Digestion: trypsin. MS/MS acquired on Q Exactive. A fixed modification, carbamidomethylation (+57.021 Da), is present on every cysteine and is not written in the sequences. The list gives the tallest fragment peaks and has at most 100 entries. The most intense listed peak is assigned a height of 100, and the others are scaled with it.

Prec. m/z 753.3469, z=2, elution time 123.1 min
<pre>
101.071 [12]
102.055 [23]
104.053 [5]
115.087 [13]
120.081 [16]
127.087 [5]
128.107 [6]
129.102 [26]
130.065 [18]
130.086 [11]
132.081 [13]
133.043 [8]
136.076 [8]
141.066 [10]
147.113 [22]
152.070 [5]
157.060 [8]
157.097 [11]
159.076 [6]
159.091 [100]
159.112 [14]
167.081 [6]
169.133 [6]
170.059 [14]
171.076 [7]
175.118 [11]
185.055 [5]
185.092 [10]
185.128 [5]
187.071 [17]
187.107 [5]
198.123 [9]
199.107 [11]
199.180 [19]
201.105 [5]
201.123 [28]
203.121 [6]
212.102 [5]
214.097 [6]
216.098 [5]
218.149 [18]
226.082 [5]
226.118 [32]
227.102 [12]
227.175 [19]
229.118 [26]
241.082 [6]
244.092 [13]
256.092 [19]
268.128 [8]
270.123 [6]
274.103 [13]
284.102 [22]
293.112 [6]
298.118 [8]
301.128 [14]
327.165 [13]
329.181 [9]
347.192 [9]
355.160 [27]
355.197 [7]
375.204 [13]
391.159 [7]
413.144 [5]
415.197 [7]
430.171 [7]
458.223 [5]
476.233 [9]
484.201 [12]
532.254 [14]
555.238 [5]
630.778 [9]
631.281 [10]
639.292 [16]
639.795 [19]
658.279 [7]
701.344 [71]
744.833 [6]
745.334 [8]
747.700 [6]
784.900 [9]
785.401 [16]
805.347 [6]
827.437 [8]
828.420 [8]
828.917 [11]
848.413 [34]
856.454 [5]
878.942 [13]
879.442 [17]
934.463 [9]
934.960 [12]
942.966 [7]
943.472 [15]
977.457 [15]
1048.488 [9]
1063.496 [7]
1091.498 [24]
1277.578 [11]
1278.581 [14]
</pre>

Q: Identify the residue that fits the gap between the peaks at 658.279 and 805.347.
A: With a residue mass of 147.068, phenylalanine (F) matches the gap of 147.068.

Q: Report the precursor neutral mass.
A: Neutral mass = 2 × (m/z − 1.00728) = 1504.679 Da.

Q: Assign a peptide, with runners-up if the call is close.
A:
1. VEWNEFPQEEAK [confident, 99%]

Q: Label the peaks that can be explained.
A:
101.071	immonium Q
102.055	immonium E
120.081	immonium F
129.102	y1-H2O
130.086	y1-NH3
147.113	y1
159.091	immonium W
201.123	a2
218.149	y2
229.118	b2
329.181	y3-H2O
347.192	y3
355.160	int. PQE
391.159	int. NEF
415.197	b3
430.171	int. EWN
458.223	y4-H2O
476.233	y4
484.201	int. PQEE
555.238	int. PQEEA
630.778	y10-NH3²⁺
631.281	y10-NH3²⁺ 13C
639.292	y10²⁺
639.795	y10²⁺ 13C
658.279	b5
701.344	y6
744.833	prec-NH3²⁺
745.334	prec-NH3²⁺ 13C
805.347	b6
848.413	y7
977.457	y8
1091.498	y9
1277.578	y10
1278.581	y10 13C

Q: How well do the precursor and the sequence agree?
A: By calculation the m/z is 753.3490, which means an error of -2.8 ppm.